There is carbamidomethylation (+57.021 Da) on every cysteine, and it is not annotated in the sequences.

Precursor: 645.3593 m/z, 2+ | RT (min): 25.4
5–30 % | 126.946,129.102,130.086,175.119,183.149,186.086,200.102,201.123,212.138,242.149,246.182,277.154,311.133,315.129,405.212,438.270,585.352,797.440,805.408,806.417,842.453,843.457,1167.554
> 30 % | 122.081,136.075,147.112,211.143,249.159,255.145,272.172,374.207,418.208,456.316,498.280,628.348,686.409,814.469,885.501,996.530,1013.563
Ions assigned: y1 +K = 147.11, y2 +V = 246.18, y4 +PI = 456.32, y5 +E = 585.35, y6 +T = 686.41, y7 +Q = 814.47, y8 +A = 885.50, y9 +Q = 1013.56, b2 +YL = 277.15, b3 +Q = 405.21, y1-H2O = 129.10, y1-NH3 = 130.09, y7-NH3 = 797.44, y9-NH3 = 996.53, y9-H2O 2+ = 498.28, a2 = 249.16, int(PI-CO) = 183.15, int(QA) = 200.10, int(PI) = 211.14, int(LQ) = 242.15, Imm-Y = 136.08
Leading candidate: YLQAQTEPIVK
Probability correct: 99%
Molecular formula: C59H96N14O18
Calculated monoisotopic mass: 1288.7027 Da
Precursor error: +1.0 ppm
Intensity explained: 63%
Protein's organism: Stylophora pistillata
Measured neutral mass: 1288.704 Da

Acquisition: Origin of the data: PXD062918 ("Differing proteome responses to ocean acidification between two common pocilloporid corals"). Sample: Stylophora pistillata. Sample details: material: whole body tissue; treatment: seawater pCO2 ~940 ppm; time: 62 days; medium: seawater at 28 C; method: Q Exactive HF, label-free. The peptides come from proteins digested with trypsin. Method used for fragmentation: HCD.